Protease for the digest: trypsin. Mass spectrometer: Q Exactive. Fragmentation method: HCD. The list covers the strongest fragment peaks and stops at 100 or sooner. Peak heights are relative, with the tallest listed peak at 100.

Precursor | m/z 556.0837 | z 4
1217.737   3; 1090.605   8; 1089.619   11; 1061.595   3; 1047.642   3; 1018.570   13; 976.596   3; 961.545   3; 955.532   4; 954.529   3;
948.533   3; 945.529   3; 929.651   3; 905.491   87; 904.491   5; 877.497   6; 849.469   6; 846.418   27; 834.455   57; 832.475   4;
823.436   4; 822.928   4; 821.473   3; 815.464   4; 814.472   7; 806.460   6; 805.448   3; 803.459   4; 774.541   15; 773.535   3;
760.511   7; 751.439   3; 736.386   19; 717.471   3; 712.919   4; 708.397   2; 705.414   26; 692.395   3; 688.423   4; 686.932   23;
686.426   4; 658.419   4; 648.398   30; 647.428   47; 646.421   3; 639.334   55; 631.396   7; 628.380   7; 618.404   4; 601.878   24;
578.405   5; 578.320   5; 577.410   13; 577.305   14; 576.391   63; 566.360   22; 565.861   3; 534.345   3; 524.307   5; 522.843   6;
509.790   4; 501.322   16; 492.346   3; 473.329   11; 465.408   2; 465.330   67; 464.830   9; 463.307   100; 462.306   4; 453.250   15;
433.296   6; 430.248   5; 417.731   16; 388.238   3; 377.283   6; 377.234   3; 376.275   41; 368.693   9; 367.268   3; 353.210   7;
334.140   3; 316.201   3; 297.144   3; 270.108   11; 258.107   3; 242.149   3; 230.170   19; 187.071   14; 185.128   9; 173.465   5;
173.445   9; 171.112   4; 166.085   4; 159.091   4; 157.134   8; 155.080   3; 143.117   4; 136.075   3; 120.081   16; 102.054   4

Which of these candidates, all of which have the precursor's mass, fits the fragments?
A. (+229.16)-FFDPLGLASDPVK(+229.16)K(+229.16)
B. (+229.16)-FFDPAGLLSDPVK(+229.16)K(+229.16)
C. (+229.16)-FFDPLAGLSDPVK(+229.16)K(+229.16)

(+229.16)-FFDPLGLASDPVK(+229.16)K(+229.16), candidate A. b and y ions with a match: 15 for A, 11 for B and 13 for C.

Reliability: 0.99
Explained peaks: {"y(1)": 376.275, "y(2)++": 367.268, "y(4)": 929.651, "y(4)++": 465.330, "y(5)++": 522.843, "y(6)++": 566.360, "y(7)++": 601.878, "y(8)++": 658.419, "y(9)++": 686.932, "b(1)": 377.234, "b(2)": 524.307, "b(3)": 639.334, "b(4)": 736.386, "b(5)": 849.469, "b(8)": 1090.605, "a(5)": 821.473, "GLA internal": 242.149, "immonium F": 120.081, "tag ion": 230.170}